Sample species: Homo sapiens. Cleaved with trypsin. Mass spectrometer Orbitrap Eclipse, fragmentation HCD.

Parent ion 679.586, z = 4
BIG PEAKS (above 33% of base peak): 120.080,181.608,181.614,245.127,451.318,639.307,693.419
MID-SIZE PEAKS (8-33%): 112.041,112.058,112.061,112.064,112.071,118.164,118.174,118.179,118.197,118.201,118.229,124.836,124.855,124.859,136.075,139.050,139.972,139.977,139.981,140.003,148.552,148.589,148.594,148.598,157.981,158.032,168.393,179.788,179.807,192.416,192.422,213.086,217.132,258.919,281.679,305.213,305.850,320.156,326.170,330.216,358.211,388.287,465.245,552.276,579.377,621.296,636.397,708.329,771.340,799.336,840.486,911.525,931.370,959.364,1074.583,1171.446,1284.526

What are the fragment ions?
mz,ion
451.318,y1
579.377,y2
636.397,y3
693.419,y4
840.486,y5
911.525,y6
1074.583,y7
465.245,b1
552.276,b2
639.307,b3
799.336,b4
959.364,b5
1171.446,b7
1284.526,b8
281.679,y2-NH3++
621.296,b3-H2O
771.340,a4
931.370,a5
326.170,internal PDL
358.211,internal LPF
120.080,imm. F
136.075,imm. Y
305.213,intact tag

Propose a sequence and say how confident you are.
- (tmtpro)-C(cam)SSC(cam)C(cam)PDLPFIYAFGGQK(tmtpro), probability 99%

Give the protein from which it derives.
Periodic tryptophan protein 1 homolog (PWP1, Q13610), residues 435 to 452.

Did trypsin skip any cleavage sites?
There are none.

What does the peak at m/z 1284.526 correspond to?
The peak at m/z 1284.526 is assigned to b8, which represents the first 8 residues (CSSCCPDL), charge 1+.

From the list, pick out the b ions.
b1, b2, b3, b4, b5, b7 and b8.